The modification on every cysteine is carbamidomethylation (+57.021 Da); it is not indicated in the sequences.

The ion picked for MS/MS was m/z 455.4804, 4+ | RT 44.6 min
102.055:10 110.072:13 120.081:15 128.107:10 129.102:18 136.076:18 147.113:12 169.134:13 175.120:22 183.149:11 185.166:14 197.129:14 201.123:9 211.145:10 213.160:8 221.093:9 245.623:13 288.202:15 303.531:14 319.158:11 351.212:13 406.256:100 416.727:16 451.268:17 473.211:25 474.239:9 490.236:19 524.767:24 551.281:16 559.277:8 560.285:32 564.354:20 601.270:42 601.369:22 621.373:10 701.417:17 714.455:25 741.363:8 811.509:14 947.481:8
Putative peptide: SRNDQVATDMHLYLR
Reliability: 0.99
Modifications: none | Molecular formula: C76H123N25O25S | Monoisotopic mass: 1817.8843 Da | Error: +4.5 ppm | Share of listed intensity explained: 44% | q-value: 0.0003
Explained peaks:
601.270  b5
560.285  y9++
473.211  b4
524.767  y8++
175.120  y1
564.354  y4
136.076  imm Y
451.268  y3
701.417  y5
416.727  y6++
551.281  y9-H2O++
288.202  y2
110.072  imm H
351.212  y5++
474.239  y7++
947.481  y7

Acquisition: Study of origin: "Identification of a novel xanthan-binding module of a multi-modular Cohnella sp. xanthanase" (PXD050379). Species of origin: Cohnella sp. A xanthan-degrading Cohnella sp. isolate from spoiled food thickener was grown on LB, glucose mineral medium or xanthan mineral medium. Culture supernatant secretomes (three biological replicates per medium) were compared by label-free proteomics to find xanthan-induced enzymes, leading to the xanthanase CspXan9 and its novel CBM66 xanthan-binding module. Digest: trypsin. Tandem mass spectra were obtained on Q Exactive HF by means of HCD fragmentation.